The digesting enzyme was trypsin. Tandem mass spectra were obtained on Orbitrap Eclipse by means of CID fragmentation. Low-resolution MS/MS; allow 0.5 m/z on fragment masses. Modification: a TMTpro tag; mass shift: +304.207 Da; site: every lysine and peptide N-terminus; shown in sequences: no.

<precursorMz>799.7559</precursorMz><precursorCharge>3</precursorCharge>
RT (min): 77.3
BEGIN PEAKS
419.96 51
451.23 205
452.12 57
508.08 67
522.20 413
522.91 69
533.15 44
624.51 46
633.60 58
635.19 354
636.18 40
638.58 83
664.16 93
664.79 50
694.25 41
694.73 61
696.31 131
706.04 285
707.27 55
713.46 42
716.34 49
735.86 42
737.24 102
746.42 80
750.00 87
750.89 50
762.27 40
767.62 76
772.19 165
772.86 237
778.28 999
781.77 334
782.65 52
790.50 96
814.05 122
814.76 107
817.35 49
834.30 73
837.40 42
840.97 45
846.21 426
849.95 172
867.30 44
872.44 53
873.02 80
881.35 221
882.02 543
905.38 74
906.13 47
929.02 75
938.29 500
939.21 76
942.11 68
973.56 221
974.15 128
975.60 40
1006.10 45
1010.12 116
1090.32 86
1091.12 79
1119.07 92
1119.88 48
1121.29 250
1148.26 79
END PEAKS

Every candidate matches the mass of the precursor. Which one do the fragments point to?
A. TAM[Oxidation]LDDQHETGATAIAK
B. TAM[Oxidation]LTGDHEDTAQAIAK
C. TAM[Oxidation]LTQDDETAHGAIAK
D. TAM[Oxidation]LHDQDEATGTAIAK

B, TAM[Oxidation]LTGDHEDTAQAIAK. The b and y ions that match come to 11 for A, 19 for B, 11 for C and 13 for D.

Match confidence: near certain
Annotation: y1 at 451.23; y2 at 522.20; y3 at 635.19; y4 at 706.04; y5 at 834.30; y6 at 905.38; y8 at 1121.29; y10^2 at 694.25; b4 at 737.24; b7 at 1010.12; b9^2 at 638.58; b10^2 at 696.31; b13^2 at 846.21; b14^2 at 882.02; b15^2 at 938.29; b16^2 at 974.15; y1 iso1 at 452.12; y3 iso1 at 636.18